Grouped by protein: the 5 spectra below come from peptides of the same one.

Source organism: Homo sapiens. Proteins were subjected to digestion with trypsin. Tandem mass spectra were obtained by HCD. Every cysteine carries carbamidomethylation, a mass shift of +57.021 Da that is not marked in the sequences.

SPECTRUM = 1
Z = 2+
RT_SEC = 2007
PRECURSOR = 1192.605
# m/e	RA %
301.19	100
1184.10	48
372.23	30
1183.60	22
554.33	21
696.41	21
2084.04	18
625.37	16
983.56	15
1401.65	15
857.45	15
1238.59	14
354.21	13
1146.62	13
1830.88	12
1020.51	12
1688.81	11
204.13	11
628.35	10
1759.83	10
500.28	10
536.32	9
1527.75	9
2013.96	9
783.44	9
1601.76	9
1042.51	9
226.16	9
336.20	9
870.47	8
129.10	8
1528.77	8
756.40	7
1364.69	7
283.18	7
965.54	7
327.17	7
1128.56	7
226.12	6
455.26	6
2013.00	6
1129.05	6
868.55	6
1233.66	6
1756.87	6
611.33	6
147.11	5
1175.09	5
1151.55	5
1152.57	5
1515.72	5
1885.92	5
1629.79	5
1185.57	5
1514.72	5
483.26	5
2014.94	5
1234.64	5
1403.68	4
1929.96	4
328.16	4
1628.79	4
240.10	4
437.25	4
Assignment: KPQTVAASSIYSMYTQQQAPGK (very high)
Fragment matches: 129.10 = y1-H2O+, 147.11 = y1+, 204.13 = y2+, 226.12 = int. PQ, 226.16 = b2+, 283.18 = y3-H2O+, 301.19 = y3+, 327.17 = int. PQT, 328.16 = int. QQA, 336.20 = b3-H2O+, 354.21 = b3+, 372.23 = y4+, 437.25 = b4-H2O+, 455.26 = b4+, 483.26 = y5-NH3+, 500.28 = y5+, 536.32 = b5-H2O+, 554.33 = b5+, 611.33 = y6-NH3+, 625.37 = b6+, 628.35 = y6+, 696.41 = b7+, 756.40 = y7+, 783.44 = b8+, 857.45 = y8+, 870.47 = b9+, 965.54 = b10-H2O+, 983.56 = b10+, 1020.51 = y9+, 1042.51 = b19++, 1128.56 = y21++, 1146.62 = b11+, 1151.55 = y10+, 1183.60 = parent-H2O++, 1184.10 = parent-NH3++, 1233.66 = b12+, 1238.59 = y11+, 1364.69 = b13+, 1401.65 = y12+, 1514.72 = y13+, 1515.72 = y13+ isotope, 1527.75 = b14+, 1601.76 = y14+, 1628.79 = b15+, 1629.79 = b15+ isotope, 1688.81 = y15+, 1756.87 = b16+, 1759.83 = y16+, 1830.88 = y17+, 1929.96 = y18+, 2013.00 = b18+, 2013.96 = y19-NH3+, 2084.04 = b19+

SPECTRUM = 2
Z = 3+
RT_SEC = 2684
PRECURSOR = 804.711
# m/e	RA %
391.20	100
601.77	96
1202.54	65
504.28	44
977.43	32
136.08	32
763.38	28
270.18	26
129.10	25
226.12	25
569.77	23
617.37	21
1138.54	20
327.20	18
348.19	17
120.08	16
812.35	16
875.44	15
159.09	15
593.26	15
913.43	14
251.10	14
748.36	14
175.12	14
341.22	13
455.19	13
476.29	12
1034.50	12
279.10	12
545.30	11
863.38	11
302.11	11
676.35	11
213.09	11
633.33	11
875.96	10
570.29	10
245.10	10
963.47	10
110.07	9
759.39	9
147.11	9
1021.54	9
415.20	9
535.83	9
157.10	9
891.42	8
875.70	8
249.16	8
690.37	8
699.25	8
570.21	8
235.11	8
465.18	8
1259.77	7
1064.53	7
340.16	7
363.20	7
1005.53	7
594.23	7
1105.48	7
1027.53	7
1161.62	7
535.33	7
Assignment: GVIYALWDYEPQNDDELPM[Oxidation]K (very high)
Fragment matches: 129.10 = a2+, 136.08 = Y immonium, 147.11 = y1+, 157.10 = b2+, 159.09 = W immonium, 226.12 = int. PQ, 235.11 = int. YA, 245.10 = int. PM[Oxidation], 251.10 = int. DY-CO, 270.18 = b3+, 279.10 = int. DY, 302.11 = int. WD, 327.20 = y3-CH4SO+, 340.16 = int. PQN, 348.19 = int. IYA, 391.20 = y3+, 415.20 = int. LWD, 455.19 = int. PQND, 465.18 = int. WDY, 476.29 = a5+, 504.28 = b5+, 569.77 = y10-CH4SO++, 570.21 = int. PQNDD, 593.26 = y10-NH3++, 594.23 = int. WDYE, 601.77 = y10++, 617.37 = b6+, 633.33 = y5+, 748.36 = y6+, 863.38 = y7+, 913.43 = y8-CH4SO+, 977.43 = y8+, 1105.48 = y9+, 1138.54 = y10-CH4SO+, 1202.54 = y10+

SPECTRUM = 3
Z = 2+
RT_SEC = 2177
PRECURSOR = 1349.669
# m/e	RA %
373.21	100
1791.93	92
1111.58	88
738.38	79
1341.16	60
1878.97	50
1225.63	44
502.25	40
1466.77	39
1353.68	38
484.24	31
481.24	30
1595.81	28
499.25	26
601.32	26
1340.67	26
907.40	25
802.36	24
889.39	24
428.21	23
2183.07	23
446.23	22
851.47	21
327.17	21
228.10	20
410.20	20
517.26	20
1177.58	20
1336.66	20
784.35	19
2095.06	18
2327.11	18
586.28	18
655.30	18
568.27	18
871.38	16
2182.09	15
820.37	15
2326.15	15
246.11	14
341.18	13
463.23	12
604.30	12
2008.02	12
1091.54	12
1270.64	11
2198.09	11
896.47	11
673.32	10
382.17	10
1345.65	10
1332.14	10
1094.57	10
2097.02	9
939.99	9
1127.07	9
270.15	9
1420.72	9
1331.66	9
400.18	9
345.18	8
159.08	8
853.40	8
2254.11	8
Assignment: SASVTASSESPVEIQNPYLHVEPEK (very high)
Fragment matches: 159.08 = b2+, 228.10 = b3-H2O+, 246.11 = b3+, 327.17 = b4-H2O+, 345.18 = b4+, 373.21 = y3+, 428.21 = b5-H2O+, 446.23 = b5+, 463.23 = int. HVEP, 484.24 = y4-H2O+, 499.25 = b6-H2O+, 502.25 = y4+, 517.26 = b6+, 586.28 = b7-H2O+, 601.32 = y5+, 604.30 = b7+, 673.32 = b8-H2O+, 738.38 = y6+, 802.36 = b9-H2O+, 820.37 = b9+, 851.47 = y7+, 889.39 = b10-H2O+, 896.47 = y15++, 907.40 = b10+, 939.99 = y16++, 1091.54 = y19++, 1094.57 = y9-NH3+, 1111.58 = y9+, 1127.07 = y20++, 1177.58 = y21++, 1225.63 = y10+, 1270.64 = y23++, 1336.66 = y11-NH3+, 1340.67 = parent-H2O++, 1341.16 = parent-NH3++, 1345.65 = b14+, 1353.68 = y11+, 1466.77 = y12+, 1595.81 = y13+, 1791.93 = y15+, 1878.97 = y16+, 2008.02 = y17+, 2095.06 = y18+, 2182.09 = y19+, 2183.07 = y19+ isotope, 2326.15 = b22+

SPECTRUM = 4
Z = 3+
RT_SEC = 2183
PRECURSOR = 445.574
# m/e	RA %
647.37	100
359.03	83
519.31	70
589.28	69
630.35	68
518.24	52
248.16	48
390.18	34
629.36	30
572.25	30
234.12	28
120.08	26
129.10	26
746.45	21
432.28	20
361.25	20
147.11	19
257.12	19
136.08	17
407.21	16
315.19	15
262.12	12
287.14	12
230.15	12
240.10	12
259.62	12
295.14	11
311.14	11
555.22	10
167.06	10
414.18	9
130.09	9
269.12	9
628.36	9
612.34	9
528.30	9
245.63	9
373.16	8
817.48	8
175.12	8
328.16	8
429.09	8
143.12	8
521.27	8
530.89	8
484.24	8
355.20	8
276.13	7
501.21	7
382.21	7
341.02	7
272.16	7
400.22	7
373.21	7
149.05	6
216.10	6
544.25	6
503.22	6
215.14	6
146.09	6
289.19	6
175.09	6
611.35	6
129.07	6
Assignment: NFQQAVQSALTK (very high)
Fragment matches: 120.08 = F immonium, 129.10 = y1-H2O+, 130.09 = y1-NH3+, 147.11 = y1+, 215.14 = int. LT, 216.10 = int. QS, 230.15 = y2-H2O+, 234.12 = a2+, 248.16 = y2+, 257.12 = int. QQ, 262.12 = b2+, 269.12 = int. QSA-H2O, 272.16 = int. SAL, 276.13 = int. FQ, 287.14 = int. QSA, 315.19 = y6-H2O++, 328.16 = int. QQA, 361.25 = y3+, 373.16 = b3-NH3+, 373.21 = int. SALT, 390.18 = b3+, 400.22 = int. QSAL, 432.28 = y4+, 501.21 = b4-NH3+, 518.24 = b4+, 519.31 = y5+, 528.30 = y10-H2O++, 572.25 = b5-NH3+, 589.28 = b5+, 629.36 = y6-H2O+, 630.35 = y6-NH3+, 647.37 = y6+, 746.45 = y7+, 817.48 = y8+

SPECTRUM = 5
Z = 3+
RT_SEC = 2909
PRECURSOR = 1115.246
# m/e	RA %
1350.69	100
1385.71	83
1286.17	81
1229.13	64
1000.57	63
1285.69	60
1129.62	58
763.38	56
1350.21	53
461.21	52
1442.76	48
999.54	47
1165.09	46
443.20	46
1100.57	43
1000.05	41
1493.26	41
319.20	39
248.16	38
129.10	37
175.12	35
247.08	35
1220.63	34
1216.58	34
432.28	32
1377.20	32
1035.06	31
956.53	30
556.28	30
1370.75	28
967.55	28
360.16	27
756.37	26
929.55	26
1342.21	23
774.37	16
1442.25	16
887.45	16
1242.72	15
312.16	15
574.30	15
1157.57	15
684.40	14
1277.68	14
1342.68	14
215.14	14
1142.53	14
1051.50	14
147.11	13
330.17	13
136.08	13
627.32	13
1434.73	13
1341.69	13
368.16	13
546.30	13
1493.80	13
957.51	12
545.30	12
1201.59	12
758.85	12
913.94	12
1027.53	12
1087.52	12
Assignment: MDLTLAELQEMASRQQQQIEAQQQLLATK (high)
Fragment matches: 129.10 = y1-H2O+, 147.11 = y1+, 215.14 = int. LT, 247.08 = b2+, 248.16 = y2+, 312.16 = int. DLT-H2O, 319.20 = y3+, 330.17 = int. DLT, 360.16 = b3+, 432.28 = y4+, 443.20 = b4-H2O+, 461.21 = b4+, 546.30 = a5+, 556.28 = b5-H2O+, 574.30 = b5+, 627.32 = b6-H2O+, 756.37 = b7-H2O+, 774.37 = b7+, 887.45 = b8+, 929.55 = y8+, 999.54 = y17++, 1000.57 = y9+, 1035.06 = y18++, 1051.50 = b18++, 1100.57 = y19++, 1129.62 = y10+, 1165.09 = y20++, 1220.63 = y21-NH3++, 1229.13 = y21++, 1242.72 = y11+, 1285.69 = y22++, 1341.69 = y23-NH3++, 1350.21 = y23++, 1370.75 = y12+, 1377.20 = y24-NH3++, 1385.71 = y24++, 1442.25 = y25++

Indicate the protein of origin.
Apoptosis-stimulating of p53 protein 2 (TP53BP2, Q13625).

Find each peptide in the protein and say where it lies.
MDLTLAELQEMASRQQQQIEAQQQLLATK (124-152), KPQTVAASSIYSMYTQQQAPGK (600-621), NFQQAVQSALTK (622-633), SASVTASSESPVEIQNPYLHVEPEK (774-798), GVIYALWDYEPQNDDELPMK (1060-1079).

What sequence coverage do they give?
108 out of 1128 residues (10%).